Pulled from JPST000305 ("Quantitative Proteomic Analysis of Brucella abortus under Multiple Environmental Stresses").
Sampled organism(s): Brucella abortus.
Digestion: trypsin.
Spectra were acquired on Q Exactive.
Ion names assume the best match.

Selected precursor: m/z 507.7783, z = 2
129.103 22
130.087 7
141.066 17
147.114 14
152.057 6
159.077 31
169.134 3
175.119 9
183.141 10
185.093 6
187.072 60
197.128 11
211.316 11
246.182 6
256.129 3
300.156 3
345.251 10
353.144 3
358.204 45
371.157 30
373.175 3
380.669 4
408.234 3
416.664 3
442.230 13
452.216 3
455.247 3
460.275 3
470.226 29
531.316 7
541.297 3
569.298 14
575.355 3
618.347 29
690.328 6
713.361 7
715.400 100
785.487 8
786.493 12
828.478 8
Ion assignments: 129.103 -> y1-H2O; 130.087 -> y1-NH3; 147.114 -> y1; 159.077 -> a2; 185.093 -> internal-PS; 187.072 -> b2; 246.182 -> y2; 256.129 -> internal-PSA; 300.156 -> b3; 345.251 -> y3; 358.204 -> y7 2+; 371.157 -> internal-PSAD; 373.175 -> internal-SADV; 460.275 -> y4; 470.226 -> internal-PSADV; 531.316 -> y5; 569.298 -> internal-PSADVV; 618.347 -> y6; 715.400 -> y7; 828.478 -> y8
Proposed peptide: GELPSADVVK
Confidence: 0.99
PTMs: none
Chemical formula: C44H75N11O16
Calculated monoisotopic mass: 1013.5393 Da
Precursor error: +2.7 ppm
Cleavages seen: 8 of 9
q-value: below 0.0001
Order not shown by the fragments: G1-E2